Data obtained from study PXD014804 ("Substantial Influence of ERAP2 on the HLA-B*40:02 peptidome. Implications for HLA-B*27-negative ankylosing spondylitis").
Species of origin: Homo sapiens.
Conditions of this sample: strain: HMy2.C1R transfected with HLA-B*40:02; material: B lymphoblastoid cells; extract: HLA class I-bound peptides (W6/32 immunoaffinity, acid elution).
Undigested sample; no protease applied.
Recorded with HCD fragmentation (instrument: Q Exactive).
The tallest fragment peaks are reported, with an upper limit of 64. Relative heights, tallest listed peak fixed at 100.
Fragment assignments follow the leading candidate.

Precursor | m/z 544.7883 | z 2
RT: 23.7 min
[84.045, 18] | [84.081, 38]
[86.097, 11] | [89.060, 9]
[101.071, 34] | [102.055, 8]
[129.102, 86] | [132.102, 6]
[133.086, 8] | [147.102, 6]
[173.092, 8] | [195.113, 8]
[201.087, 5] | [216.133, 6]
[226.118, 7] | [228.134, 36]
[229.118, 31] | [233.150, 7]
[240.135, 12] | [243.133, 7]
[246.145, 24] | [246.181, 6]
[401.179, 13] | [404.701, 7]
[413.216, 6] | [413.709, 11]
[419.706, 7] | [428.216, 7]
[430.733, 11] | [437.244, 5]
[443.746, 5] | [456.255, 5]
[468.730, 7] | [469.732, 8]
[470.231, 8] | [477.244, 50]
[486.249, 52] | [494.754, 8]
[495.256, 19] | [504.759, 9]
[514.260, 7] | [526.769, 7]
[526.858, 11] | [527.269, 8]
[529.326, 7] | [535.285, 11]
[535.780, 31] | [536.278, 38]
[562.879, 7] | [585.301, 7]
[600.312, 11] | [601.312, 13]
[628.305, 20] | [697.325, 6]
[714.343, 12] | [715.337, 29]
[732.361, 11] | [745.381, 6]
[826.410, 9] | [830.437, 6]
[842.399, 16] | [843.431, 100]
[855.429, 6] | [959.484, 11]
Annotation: 246.15 (y2+) | 401.18 (b3+) | 514.26 (b4+) | 628.31 (b5+) | 715.34 (b6+) | 843.43 (b7+) | 486.25 (b8++) | 228.13 (y2-H2O+) | 229.12 (y2-NH3+) | 697.33 (b6-H2O+) | 826.41 (b7-NH3+) | 413.22 (b7-H2O++) | 413.71 (b7-NH3++) | 477.24 (b8-H2O++) | 600.31 (a5+) | 535.78 (precursor-H2O++) | 536.28 (precursor-NH3++) | 216.13 (internal SK) | 84.05 (immonium E-H2O) | 84.08 (immonium K-NH3) | 86.10 (immonium L/I) | 101.07 (immonium Q) | 102.06 (immonium E)
Peptide call: REDINSKQV (very high)
PTMs: none
Chemical formula: C44H77N15O17
Neutral mass: 1087.562 Da